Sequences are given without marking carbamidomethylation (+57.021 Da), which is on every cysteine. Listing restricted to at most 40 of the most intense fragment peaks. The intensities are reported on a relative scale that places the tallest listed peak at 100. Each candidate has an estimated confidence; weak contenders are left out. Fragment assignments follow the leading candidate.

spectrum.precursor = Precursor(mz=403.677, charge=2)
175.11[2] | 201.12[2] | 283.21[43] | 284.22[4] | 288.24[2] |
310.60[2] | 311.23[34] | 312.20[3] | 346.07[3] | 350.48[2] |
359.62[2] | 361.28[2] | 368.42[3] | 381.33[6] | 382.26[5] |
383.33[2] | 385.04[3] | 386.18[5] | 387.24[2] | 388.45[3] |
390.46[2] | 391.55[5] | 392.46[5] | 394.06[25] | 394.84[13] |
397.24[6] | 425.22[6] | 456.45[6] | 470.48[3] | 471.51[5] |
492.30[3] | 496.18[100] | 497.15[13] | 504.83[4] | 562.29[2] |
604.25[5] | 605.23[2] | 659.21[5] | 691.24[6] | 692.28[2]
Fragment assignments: 425.22 y4, 496.18 y5, 659.21 y6, 311.23 b2, 691.24 b6, 283.21 a2, 497.15 y5 isotope, 692.28 b6 isotope
Proposed sequence: FYAGHDP
Reliability: firm, 99%
Could also be: none close
Modifications: none; Formula: C38H47N9O11; Calculated mass: 805.3395 Da; Share of listed intensity explained: 60%; Source protein: NADH dehydrogenase [ubiquinone] 1 alpha subcomplex subunit 6 (A0A8W8IPF4); Protein positions: 119-125; Protein's organism: Magallana gigas; Order not fixed by the main ion series: G4-D6

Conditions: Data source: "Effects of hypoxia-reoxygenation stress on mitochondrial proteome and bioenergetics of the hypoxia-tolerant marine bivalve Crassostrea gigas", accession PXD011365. The specimen is from Magallana gigas. Sample details: material: gill mitochondria; extract: phosphoprotein-enriched mitochondrial proteins. Enzyme used for proteolysis: trypsin. Fragment m/z values are accurate only to about 0.5.